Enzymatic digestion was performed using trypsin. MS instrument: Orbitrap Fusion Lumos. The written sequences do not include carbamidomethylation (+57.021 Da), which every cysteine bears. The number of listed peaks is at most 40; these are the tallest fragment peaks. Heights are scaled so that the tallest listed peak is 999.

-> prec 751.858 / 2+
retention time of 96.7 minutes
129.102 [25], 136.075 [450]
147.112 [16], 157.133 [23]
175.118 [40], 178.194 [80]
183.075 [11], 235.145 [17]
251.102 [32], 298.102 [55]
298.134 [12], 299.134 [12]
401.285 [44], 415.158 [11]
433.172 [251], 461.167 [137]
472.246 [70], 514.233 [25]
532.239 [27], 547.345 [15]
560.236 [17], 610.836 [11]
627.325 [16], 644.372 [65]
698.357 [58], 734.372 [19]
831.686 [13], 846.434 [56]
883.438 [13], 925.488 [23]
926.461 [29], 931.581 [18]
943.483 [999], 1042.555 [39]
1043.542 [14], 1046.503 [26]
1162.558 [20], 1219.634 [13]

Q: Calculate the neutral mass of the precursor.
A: 1501.701 Da [(m/z − 1.00728) × 2].

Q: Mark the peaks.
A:
943.483 y8
136.075 imm. Y
433.172 a4
461.167 b4
472.246 y8 2+
644.372 y5
846.434 y7
298.102 b3
401.285 y3
175.118 y1
1042.555 y9
926.461 y8-NH3
532.239 a5
925.488 y8-H2O
560.236 b5
183.075 b2

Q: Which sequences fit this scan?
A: {"[Gln->pyro-Glu]-QADYVPSDQDLLR": "99%"}

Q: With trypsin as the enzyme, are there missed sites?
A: Zero missed sites.

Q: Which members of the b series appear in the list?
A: b2, b3, b4 and b5.